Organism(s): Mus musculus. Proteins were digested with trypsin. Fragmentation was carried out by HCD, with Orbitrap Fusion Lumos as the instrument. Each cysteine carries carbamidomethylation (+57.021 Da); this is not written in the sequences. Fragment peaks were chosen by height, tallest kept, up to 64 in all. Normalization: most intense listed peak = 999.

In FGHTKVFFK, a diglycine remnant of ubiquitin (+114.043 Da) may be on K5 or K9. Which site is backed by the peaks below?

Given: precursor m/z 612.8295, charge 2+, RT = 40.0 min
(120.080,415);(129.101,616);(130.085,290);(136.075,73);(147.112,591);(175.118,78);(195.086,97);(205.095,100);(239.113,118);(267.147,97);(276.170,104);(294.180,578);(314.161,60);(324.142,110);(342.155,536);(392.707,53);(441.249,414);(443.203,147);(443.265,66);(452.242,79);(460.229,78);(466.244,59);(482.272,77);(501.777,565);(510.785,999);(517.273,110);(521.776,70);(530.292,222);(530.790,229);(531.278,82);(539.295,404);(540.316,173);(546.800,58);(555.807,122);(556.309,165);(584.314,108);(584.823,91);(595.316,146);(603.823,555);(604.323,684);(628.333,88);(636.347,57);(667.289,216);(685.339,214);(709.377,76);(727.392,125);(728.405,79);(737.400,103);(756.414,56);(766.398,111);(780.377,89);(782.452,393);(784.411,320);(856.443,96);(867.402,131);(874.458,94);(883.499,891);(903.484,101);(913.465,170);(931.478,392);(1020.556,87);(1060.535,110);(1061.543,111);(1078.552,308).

The modification is assigned to K5: FGHTK(gg)VFFK. The ion evidence from y1 at 147.112, y2 at 294.180 and y3 at 441.249 matches a modified K5 and not a modification on K9.

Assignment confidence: very strong
Annotated peaks: 120.080: Imm-F | 129.101: y1-H2O | 130.085: y1-NH3 | 147.112: y1 | 195.086: internal GH | 205.095: b2 | 239.113: internal HT | 276.170: y2-H2O | 294.180: y2 | 314.161: a3 | 324.142: b3-H2O | 342.155: b3 | 392.707: b6++ | 441.249: y3 | 443.203: b4 | 466.244: b7++ | 501.777: y7-H2O++ | 510.785: y7++ | 530.292: y8-H2O++ | 530.790: y8-H2O++ isotope | 539.295: y8++ | 540.316: y4 | 603.823: prec-H2O++ | 604.323: prec-NH3++ | 636.347: internal K(gg)VFF | 685.339: b5 | 756.414: a6 | 766.398: b6-H2O | 782.452: y5 | 784.411: b6 | 883.499: y6 | 903.484: a7 | 913.465: b7-H2O | 931.478: b7 | 1020.556: y7 | 1060.535: b8-H2O | 1061.543: b8-H2O isotope | 1078.552: b8